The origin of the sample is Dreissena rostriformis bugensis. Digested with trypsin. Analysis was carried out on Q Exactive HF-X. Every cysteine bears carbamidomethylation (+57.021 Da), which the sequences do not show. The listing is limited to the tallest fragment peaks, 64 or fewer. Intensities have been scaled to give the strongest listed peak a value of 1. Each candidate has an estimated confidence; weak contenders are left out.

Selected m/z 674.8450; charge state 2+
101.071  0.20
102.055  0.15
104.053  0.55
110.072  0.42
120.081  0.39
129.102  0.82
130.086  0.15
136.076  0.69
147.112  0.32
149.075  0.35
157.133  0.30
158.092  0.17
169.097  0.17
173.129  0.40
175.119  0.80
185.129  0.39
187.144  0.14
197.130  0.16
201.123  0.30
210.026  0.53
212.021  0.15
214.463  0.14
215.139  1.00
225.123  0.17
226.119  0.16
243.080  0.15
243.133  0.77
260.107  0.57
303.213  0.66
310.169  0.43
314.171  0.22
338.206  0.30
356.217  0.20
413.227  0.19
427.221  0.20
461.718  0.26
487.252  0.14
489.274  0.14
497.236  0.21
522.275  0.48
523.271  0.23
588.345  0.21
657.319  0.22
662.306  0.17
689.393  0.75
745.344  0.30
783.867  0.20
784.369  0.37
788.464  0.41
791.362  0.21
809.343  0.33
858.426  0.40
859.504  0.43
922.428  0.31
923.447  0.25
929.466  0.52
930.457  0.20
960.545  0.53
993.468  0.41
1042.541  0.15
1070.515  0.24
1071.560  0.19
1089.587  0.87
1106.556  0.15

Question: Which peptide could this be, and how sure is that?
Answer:
1. ELLALM(ox)EDDKR | 99%

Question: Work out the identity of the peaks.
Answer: a_1 at 102.055, imm M at 104.053, y_1-NH3 at 158.092, y_1 at 175.119, a_2 at 215.139, b_2-H2O at 225.123, b_2 at 243.133, y_2 at 303.213, b_3-H2O at 338.206, b_3 at 356.217, y_7++ at 461.718, y_8++ at 497.236, y_5 at 662.306, y_6-CH4SO at 745.344, y_6 at 809.343, y_7-CH4SO at 858.426, y_7 at 922.428, y_8-CH4SO at 929.466, y_8 at 993.468, y_9 at 1106.556

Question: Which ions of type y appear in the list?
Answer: y1, y2, y5, y6, y7, y8 and y9.

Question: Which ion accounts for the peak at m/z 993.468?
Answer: What appears at m/z 993.468 is y_8, namely the last 8 residues (ALMEDDKR), charge 1+.